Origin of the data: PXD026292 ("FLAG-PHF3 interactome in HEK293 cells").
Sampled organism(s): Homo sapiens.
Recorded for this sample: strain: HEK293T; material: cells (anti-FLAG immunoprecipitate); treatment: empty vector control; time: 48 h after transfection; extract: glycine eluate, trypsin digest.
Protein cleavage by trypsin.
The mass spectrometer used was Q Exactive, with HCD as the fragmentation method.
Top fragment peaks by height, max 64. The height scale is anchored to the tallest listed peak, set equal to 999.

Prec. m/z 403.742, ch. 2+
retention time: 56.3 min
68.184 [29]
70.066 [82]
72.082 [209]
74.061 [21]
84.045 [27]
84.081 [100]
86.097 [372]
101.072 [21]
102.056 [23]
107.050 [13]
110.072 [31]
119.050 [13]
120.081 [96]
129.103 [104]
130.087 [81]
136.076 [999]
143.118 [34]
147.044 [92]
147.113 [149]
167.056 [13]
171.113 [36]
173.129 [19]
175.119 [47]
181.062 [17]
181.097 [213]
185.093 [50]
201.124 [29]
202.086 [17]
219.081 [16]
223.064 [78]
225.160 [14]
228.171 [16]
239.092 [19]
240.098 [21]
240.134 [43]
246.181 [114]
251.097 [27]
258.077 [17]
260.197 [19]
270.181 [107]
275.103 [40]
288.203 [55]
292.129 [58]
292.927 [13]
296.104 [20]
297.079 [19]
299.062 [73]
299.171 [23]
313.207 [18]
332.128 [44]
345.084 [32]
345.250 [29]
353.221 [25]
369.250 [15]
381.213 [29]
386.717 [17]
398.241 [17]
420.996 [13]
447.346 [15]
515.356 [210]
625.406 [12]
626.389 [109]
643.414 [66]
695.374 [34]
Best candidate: YQGLVVK
How sure: 99%
PTMs: none | Calculated mass: 805.4698 Da | Backbone bonds with an ion: 5 of 6 | Measured neutral mass: 805.469 Da
What each peak is: 147.113 -> y1 +K, 246.181 -> y2 +V, 345.250 -> y3 +V, 515.356 -> y5 +GL, 643.414 -> y6 +Q, 292.129 -> b2 +YQ, 129.103 -> y1-H2O, 130.087 -> y1-NH3, 228.171 -> y2-H2O, 626.389 -> y6-NH3, 275.103 -> b2-NH3, 332.128 -> b3-NH3, 143.118 -> internal-GL-CO, 171.113 -> internal-GL, 270.181 -> internal-GLV, 299.171 -> internal-QGL, 369.250 -> internal-GLVV, 398.241 -> internal-QGLV, 72.082 -> Imm-V, 84.045 -> Imm-Q-NH3, 84.081 -> Imm-K-NH3, 86.097 -> Imm-L/I, 101.072 -> Imm-Q, 136.076 -> Imm-Y